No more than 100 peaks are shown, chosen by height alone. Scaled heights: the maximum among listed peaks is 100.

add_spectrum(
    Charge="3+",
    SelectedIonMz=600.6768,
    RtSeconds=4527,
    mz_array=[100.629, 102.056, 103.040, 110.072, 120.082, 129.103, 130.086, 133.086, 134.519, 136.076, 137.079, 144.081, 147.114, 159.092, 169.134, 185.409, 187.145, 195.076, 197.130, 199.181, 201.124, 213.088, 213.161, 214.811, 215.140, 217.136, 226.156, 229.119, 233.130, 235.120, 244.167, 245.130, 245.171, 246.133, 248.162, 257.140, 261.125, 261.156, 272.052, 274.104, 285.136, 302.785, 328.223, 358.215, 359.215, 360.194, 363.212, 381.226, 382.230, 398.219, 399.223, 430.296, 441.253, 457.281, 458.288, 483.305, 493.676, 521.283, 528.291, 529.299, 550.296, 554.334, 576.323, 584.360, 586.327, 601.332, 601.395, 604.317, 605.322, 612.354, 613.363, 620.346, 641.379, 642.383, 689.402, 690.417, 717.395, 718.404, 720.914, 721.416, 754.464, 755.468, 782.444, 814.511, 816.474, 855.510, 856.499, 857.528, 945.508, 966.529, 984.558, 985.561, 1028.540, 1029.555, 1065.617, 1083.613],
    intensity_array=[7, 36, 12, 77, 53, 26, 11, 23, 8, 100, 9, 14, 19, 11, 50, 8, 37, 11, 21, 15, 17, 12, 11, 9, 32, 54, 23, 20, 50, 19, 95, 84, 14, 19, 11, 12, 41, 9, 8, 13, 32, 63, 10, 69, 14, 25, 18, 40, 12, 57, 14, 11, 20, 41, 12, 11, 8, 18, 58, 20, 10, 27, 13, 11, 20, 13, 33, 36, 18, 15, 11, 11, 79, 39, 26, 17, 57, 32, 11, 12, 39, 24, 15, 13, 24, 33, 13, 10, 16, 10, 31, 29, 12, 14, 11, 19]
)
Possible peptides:
1) YPVPFLVETLLFHPK (prob. 95%)
Formula: C91H134N18O20
Precursor error: +3.5 ppm
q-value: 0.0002
From protein: Sortilin-related VPS10 domain containing receptor 2 (Sorcs2, D3ZW09)
Taxon: Rattus norvegicus
Observed mass: 1799.009 Da
Fragment assignments: 136.076: imm Y, 244.167: y2, 245.130: PF internal, 641.379: y5, 110.072: imm H, 358.215: PFL internal, 528.291: y4, 717.395: b6, 398.219: LFH internal, 217.136: PF-28 internal, 120.082: imm F, 169.134: PV-28 internal, 233.130: a2, 457.281: VPFL internal, 261.125: b2, 381.226: y3, 754.464: y6, 642.383: y5 iso1, 187.145: TL-28 internal, 102.056: imm E, 604.317: b5, 855.510: y7, 718.404: b6 iso1, 285.136: FH internal, 215.140: TL internal, 984.558: y8, 985.561: y8 iso1, 554.334: PVPFL internal, 129.103: y1-18, 689.402: a6, 360.194: b3, 816.474: b7, 755.468: y6 iso1, 226.156: y2-18, 197.130: PV internal, 441.253: PVPF internal, 529.299: y4 iso1, 229.119: VE internal, 586.327: PFLVE internal, 147.114: y1, 1083.613: y9, 235.120: HP internal, 246.133: PF internal iso1, 605.322: b5 iso1, 201.124: VE-28 internal, 945.508: b8, 245.171: y2 iso1, 359.215: PFL internal iso1, 399.223: LFH internal iso1, 576.323: a5, 1028.540: b9-18, 257.140: FH-28 internal, 458.288: VPFL internal iso1, 382.230: y3 iso1, 721.416: y12(2+) iso1, 213.161: LV internal, 130.086: y1-17, 1065.617: y9-18, 720.914: y12(2+), 328.223: TLL internal, 137.079: imm Y iso1

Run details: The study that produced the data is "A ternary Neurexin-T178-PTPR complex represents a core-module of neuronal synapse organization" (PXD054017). The study covers Mus musculus and Rattus norvegicus. Digestion enzyme: trypsin. The fragmentation method was HCD.